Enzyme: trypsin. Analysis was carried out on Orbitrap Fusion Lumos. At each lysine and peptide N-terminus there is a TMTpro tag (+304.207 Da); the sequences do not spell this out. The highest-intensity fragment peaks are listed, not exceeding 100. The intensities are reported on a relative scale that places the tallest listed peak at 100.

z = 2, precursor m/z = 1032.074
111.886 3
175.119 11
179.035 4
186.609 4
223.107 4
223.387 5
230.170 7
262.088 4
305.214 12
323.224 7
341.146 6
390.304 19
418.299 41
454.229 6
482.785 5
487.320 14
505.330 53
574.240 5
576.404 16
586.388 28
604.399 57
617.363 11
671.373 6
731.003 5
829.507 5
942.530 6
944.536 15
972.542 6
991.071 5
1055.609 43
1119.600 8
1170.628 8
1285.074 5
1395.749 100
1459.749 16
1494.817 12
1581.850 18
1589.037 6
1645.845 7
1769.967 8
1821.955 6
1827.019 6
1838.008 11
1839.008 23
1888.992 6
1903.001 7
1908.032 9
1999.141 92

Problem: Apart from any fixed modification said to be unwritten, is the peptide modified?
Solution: Yes, specifically oxidation on M8.

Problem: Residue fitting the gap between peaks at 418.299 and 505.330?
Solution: A gap of 87.031 fits serine (S), residue mass 87.032.

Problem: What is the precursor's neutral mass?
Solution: Result 2062.133 Da; calc: (m/z − 1.00728) × 2.

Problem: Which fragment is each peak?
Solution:
  175.119 y(1)
  305.214 intact tag
  341.146 int PQD
  390.304 a(1)
  418.299 b(1)
  454.229 int PQDL
  487.320 b(2)-H2O
  505.330 b(2)
  576.404 a(3)
  586.388 b(3)-H2O
  604.399 b(3)
  617.363 y(5)
  829.507 b(5)
  942.530 y(8)-CH4SO
  944.536 b(6)
  1055.609 y(9)-CH4SO
  1119.600 y(9)
  1170.628 y(10)-CH4SO
  1395.749 y(12)-CH4SO
  1459.749 y(12)
  1494.817 y(13)-CH4SO
  1581.850 y(14)-CH4SO
  1645.845 y(14)

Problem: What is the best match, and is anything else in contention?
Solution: LSVPQDLM(ox)IEELSLR
How sure: 99%
Alternatives: n/a